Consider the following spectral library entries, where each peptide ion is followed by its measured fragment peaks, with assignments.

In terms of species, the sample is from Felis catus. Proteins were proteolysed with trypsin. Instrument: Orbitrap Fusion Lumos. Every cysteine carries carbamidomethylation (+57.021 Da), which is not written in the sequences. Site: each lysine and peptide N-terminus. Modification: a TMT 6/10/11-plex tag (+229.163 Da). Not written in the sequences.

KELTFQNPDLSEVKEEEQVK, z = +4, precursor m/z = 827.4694
213.087 12 PD internal
230.170 57 tag ion
288.203 9
358.739 22 b_2 2+
376.276 35 y_1
415.283 17 b_3 2+
465.805 42 b_4 2+
475.345 14 y_2
525.343 16
539.339 29 b_5 2+
547.853 18
586.839 13
587.339 26
589.371 36
603.369 53 b_6 2+
651.877 10 b_7-NH3 2+
660.391 85 b_7 2+
674.399 15 y_7 2+
723.933 14 y_8 2+
732.445 8 y_4
766.431 28 b_9 2+
788.458 16 y_9 2+
800.427 8
822.970 15 b_10 2+
823.216 47 precursor-NH3 4+
823.464 52 y_10-NH3 2+
831.971 29 y_10 2+
861.485 10 y_5
888.512 44 y_11 2+
946.028 25 y_12 2+
985.545 10 y_13-H2O 2+
990.528 15 y_6
994.552 100 y_13 2+
1045.578 14
1050.249 12
1107.093 11 y_15-NH3 2+
1162.603 9
1205.732 8 b_6
1307.710 9
1319.770 19 b_7
Match probability: 0.99